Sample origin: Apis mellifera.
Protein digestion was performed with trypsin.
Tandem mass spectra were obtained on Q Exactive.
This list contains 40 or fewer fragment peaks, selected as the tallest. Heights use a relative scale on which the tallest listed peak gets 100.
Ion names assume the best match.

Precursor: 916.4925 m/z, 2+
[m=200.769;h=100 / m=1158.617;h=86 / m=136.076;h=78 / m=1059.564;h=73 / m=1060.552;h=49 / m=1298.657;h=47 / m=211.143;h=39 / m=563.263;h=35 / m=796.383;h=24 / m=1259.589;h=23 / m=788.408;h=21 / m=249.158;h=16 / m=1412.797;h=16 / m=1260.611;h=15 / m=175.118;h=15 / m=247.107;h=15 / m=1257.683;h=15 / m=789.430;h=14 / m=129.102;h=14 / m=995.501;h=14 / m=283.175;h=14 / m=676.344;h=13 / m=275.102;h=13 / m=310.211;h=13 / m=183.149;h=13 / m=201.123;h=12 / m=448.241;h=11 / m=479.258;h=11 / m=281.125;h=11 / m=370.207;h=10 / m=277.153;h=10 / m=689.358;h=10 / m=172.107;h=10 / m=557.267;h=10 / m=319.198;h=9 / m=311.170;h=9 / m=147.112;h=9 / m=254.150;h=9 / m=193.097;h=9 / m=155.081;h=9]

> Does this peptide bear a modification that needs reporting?
The answer is no.

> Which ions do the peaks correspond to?
y1+	147.112
y3+	319.198
y4+	448.241
y5+	563.263
y6+	676.344
y7+	789.430
y10+	1059.564
y11+	1158.617
y12+	1257.683
b2+	277.153
y1-H2O+	129.102
y2-NH3+	201.123
b6-H2O+	557.267
a2+	249.158
int GP	155.081
int PGV	254.150
int GPGV	311.170
int VVGN	370.207
imm(Y)	136.076

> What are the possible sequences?
LYSGPGVVGNVLIDETAK
Confidence: 99%
Next best: none

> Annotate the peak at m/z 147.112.
The peak at m/z 147.112 comes from y1+, that is, the last residue (K), charge 1+.

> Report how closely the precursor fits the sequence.
Against the calculated m/z of 916.4936, the error is -1.2 ppm.

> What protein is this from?
mannose-1-phosphate guanylyltransferase (LOC409329, A0A7M7R5B7), residues 253 to 270.